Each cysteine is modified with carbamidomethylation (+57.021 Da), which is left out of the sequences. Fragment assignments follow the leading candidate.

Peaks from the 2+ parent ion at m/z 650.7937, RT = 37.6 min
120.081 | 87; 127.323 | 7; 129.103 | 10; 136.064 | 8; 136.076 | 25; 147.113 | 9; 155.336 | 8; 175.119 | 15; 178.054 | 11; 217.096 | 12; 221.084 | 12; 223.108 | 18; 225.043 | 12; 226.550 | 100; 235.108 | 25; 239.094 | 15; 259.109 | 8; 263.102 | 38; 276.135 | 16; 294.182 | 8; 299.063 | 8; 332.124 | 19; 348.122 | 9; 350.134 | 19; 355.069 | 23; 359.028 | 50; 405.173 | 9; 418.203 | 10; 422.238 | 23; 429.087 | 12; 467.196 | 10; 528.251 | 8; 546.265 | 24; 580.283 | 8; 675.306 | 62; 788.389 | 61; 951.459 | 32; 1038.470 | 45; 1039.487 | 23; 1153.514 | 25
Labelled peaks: 175.119: y1 | 418.203: y3 | 546.265: y4 | 675.306: y5 | 788.389: y6 | 951.459: y7 | 1038.470: y8 | 1153.514: y9 | 263.102: b2 | 350.134: b3 | 528.251: y4-H2O | 332.124: b3-H2O | 235.108: a2 | 120.081: imm(F) | 136.076: imm(Y)
Suggested sequence: FDSYLEQENR [high]
Mods: none | Error: -0.2 ppm

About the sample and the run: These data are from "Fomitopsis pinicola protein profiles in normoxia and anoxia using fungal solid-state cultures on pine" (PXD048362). The sample material stems from Fomitopsis pinicola. Proteins were proteolysed with trypsin. Instrument of acquisition: Orbitrap Exploris 480.